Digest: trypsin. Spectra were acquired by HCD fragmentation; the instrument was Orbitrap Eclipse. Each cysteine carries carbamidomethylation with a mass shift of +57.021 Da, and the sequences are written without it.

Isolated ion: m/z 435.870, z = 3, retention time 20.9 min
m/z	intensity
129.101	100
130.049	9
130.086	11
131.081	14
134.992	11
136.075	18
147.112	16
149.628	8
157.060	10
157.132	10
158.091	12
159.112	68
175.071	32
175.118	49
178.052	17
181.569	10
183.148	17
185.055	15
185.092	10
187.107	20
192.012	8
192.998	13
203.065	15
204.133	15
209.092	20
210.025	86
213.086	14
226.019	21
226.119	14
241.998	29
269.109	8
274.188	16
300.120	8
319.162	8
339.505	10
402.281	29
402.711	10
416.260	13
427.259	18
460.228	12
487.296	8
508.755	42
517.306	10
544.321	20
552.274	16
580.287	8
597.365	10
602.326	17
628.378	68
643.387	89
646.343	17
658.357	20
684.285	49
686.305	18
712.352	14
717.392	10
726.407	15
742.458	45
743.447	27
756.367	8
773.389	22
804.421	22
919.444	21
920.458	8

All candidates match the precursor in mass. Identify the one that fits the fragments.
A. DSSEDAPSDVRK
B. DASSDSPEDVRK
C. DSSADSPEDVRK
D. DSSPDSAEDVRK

D = DSSPDSAEDVRK.

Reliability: 0.99
Fragment annotation: {"129.101": "y(1)-H2O", "130.086": "y(1)-NH3", "147.112": "y(1)", "175.071": "a(2)", "185.055": "b(2)-H2O", "203.065": "b(2)", "339.505": "y(9) 3+", "402.281": "y(3)", "402.711": "y(7) 2+", "460.228": "y(8) 2+", "508.755": "y(9) 2+", "517.306": "y(4)", "552.274": "y(10) 2+", "646.343": "y(5)", "717.392": "y(6)", "804.421": "y(7)", "919.444": "y(8)"}